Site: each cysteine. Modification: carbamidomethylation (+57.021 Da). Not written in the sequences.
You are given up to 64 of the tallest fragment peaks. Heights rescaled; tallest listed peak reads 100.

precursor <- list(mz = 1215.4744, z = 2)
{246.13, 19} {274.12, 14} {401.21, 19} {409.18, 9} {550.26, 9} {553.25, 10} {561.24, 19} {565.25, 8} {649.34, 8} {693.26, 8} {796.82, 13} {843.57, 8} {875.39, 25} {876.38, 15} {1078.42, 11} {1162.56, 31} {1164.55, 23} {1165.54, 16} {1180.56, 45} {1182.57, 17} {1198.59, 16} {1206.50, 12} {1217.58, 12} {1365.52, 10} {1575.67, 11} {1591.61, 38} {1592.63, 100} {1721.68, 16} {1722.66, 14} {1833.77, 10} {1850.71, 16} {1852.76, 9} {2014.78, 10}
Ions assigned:
401.21 y3+
561.24 y4+
875.39 y6+
1365.52 y10+
1591.61 y12+
274.12 b2+
246.13 a2+
Candidate: CLSGYEEPECQSDWQCPER, probable
Modified residues: only the fixed ones; Elemental formula: C99H144N28O38S3; Precursor error: -0.7 ppm; Matched intensity: 24%; Neutral mass: 2428.934 Da

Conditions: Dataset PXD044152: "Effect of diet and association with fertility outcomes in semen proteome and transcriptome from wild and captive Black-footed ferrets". The specimen is from Mustela nigripes. Sample details: material: semen (pooled by diet group); method: C18 nanoLC 60 min, Orbitrap Exploris 480, data-dependent acquisition. The protein sample was treated with trypsin for digestion.